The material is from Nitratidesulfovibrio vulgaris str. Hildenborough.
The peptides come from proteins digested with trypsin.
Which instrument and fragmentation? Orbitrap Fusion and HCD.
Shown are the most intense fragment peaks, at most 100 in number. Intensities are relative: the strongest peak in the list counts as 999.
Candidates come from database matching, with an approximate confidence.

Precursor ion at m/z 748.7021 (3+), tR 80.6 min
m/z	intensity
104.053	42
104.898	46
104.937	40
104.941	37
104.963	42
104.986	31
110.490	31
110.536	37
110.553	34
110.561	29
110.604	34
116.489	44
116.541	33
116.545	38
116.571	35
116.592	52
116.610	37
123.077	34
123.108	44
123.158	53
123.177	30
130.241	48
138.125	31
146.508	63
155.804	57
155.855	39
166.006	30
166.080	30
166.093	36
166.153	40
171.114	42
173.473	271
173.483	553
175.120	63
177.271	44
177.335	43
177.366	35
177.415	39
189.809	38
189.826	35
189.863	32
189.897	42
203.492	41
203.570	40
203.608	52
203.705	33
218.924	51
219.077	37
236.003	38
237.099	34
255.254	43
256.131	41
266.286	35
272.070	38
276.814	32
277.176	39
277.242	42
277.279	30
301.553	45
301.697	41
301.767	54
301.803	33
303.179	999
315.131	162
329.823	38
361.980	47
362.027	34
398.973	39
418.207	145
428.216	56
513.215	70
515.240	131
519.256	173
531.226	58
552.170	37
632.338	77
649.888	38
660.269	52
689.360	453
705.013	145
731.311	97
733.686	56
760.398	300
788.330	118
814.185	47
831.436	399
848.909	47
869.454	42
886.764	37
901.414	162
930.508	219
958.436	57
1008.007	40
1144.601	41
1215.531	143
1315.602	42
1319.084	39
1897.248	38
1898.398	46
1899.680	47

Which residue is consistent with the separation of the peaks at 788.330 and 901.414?
A gap of 113.084 fits leucine or isoleucine (L/I), residue mass 113.084.

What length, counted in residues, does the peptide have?
Its length is 22 residues.

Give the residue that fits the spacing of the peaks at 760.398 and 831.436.
The difference is 71.038, which corresponds to alanine (A), residue mass 71.037.

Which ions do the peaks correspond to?
- int GI, 171.11
- y1, 175.12
- b2-18, 272.07
- y2, 303.18
- int GAAD, 315.13
- y3, 418.21
- b4-18, 513.22
- y4, 519.26
- b4, 531.23
- y5, 632.34
- b5, 660.27
- y6, 689.36
- b6, 731.31
- y7, 760.40
- b7, 788.33
- y8, 831.44
- b8, 901.41
- y9, 930.51
- b9, 958.44
- y11, 1144.60
- b12, 1215.53

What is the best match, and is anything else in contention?
EC[Carbamidomethyl]LQEAGIGAADVVAAGITN[Deamidated]QR, probability 0.98